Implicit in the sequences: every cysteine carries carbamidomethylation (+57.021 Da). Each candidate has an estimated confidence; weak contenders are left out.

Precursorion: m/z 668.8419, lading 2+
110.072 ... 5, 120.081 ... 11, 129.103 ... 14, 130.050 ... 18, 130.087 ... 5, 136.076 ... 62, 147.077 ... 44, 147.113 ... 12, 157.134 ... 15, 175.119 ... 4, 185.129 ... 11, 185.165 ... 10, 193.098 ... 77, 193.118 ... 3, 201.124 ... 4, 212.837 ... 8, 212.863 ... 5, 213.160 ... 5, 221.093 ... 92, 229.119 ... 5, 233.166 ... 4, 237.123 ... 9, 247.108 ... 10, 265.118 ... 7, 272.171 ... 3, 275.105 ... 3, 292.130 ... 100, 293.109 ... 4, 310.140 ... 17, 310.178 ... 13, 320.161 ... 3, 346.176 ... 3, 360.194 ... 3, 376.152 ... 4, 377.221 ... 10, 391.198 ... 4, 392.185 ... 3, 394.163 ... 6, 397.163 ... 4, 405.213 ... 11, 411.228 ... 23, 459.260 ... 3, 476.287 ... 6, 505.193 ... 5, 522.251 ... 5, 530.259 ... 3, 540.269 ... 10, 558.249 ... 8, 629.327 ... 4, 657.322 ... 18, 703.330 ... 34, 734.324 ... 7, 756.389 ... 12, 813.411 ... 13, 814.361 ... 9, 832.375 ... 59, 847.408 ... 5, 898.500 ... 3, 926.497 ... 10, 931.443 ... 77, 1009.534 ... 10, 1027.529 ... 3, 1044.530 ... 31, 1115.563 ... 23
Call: FICHVVGITYQ (99%)
Mods: only the fixed ones | Formula: C62H93N15O16S | Calculated monoisotopic mass: 1335.6645 Da | Bond coverage: 7 of 10 | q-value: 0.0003 | Protein: Eukaryotic translation initiation factor 3 subunit K (eif3k, Q567V6) | Species: Danio rerio | Peptide ends: one end was not made by the enzyme | Stretches of unproven order: F1-H4
Peak identities: 110.072 immonium H | 120.081 immonium F | 130.050 y1-NH3 | 136.076 immonium Y | 147.077 y1 | 233.166 a2 | 292.130 y2-H2O | 293.109 y2-NH3 | 310.140 y2 | 320.161 b5-H2O²⁺ | 394.163 y3-NH3 | 530.259 y9-NH3²⁺ | 558.249 b4 | 629.327 a5 | 657.322 b5 | 756.389 b6 | 813.411 b7 | 898.500 a8 | 926.497 b8 | 1009.534 b9-H2O | 1027.529 b9

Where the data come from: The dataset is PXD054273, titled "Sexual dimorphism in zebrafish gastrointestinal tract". Organism(s): Danio rerio. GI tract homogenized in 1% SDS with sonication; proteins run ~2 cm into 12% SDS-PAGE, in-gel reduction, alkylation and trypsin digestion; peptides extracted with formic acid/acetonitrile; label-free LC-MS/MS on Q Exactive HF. Sample details: material: gastrointestinal tract. Protease for the digest: trypsin. These are HCD spectra acquired on Q Exactive HF.